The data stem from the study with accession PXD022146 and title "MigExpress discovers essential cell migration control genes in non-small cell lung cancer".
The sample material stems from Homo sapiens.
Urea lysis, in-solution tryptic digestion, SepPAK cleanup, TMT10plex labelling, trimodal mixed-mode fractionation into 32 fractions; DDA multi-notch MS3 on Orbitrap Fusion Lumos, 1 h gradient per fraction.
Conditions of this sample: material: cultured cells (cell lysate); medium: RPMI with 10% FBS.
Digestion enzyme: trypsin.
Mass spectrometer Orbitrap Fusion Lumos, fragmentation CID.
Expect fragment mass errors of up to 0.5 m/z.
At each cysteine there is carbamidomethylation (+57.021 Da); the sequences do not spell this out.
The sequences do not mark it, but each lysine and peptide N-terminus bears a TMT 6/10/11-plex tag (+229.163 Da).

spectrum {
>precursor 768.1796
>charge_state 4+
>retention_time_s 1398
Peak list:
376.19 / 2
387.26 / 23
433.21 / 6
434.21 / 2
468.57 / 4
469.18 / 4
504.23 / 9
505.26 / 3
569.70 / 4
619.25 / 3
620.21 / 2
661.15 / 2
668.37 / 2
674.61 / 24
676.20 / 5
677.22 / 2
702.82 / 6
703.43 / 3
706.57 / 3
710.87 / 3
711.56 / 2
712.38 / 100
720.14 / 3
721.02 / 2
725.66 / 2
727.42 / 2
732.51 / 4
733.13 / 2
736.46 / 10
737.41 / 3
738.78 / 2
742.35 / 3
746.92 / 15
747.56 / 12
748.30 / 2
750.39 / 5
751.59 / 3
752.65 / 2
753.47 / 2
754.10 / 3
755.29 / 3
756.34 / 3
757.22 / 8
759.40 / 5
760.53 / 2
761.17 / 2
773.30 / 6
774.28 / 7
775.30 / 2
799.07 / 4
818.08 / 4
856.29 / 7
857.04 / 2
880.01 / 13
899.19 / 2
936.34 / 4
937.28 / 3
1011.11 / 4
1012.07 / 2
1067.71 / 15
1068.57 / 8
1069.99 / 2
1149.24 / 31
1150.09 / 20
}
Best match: DEGKKTSASDVTNIYPGDAGK
Match confidence: 99%
Mass error: +3.0 ppm
Bonds covered: 8 of 20
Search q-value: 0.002
Protein: Rab3 GTPase-activating protein catalytic subunit (RAB3GAP1, Q15042)
Residues: 531-551
Taxon: Homo sapiens
Order taken from the database: D1-N13
Fragment matches: {"376.19": "y_1", "387.26": "y_6++", "433.21": "y_2", "434.21": "y_2 13C", "504.23": "y_3", "505.26": "y_3 13C", "619.25": "y_4", "674.61": "b_13+++", "676.20": "y_5", "677.22": "y_5 13C", "712.38": "b_14+++", "756.34": "y_6-NH3", "773.30": "y_6", "880.01": "b_19+++", "936.34": "y_7", "1011.11": "b_13++", "1067.71": "b_14++", "1149.24": "b_15++"}